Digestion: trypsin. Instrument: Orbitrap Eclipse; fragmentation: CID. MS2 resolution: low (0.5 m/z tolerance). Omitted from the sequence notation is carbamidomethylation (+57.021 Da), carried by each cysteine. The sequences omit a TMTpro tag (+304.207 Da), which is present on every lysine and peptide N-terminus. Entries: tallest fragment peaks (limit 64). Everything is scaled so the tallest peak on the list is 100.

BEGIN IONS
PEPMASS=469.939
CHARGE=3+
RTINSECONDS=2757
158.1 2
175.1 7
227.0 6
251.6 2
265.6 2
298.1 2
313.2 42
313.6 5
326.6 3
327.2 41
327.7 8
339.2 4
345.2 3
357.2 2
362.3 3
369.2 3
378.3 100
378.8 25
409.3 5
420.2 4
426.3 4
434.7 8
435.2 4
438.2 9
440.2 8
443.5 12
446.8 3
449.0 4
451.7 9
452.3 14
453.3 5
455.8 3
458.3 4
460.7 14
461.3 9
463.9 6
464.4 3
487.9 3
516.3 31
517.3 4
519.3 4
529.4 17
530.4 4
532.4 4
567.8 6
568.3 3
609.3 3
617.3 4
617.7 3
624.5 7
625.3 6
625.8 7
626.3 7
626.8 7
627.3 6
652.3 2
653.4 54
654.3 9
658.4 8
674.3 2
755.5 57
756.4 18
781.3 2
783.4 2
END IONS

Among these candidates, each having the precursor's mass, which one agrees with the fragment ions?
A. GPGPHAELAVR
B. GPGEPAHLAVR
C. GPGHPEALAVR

The answer is C. Matched b and y ions: 10 for A, 10 for B and 17 for C.

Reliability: 99%
Annotated peaks: 158.1 is y1-NH3+, 175.1 is y1+, 327.2 is b4++ or y3-H2O+, 345.2 is y3+, 362.3 is b1+, 378.3 is y7++, 440.2 is b6++, 446.8 is y8++, 458.3 is y4+, 516.3 is b3+, 517.3 is b3+ 13C, 529.4 is y5+, 530.4 is y5+ 13C, 532.4 is b8++, 567.8 is b9++, 653.4 is b4+, 654.3 is b4+ 13C, 658.4 is y6+, 755.5 is y7+, 756.4 is y7+ 13C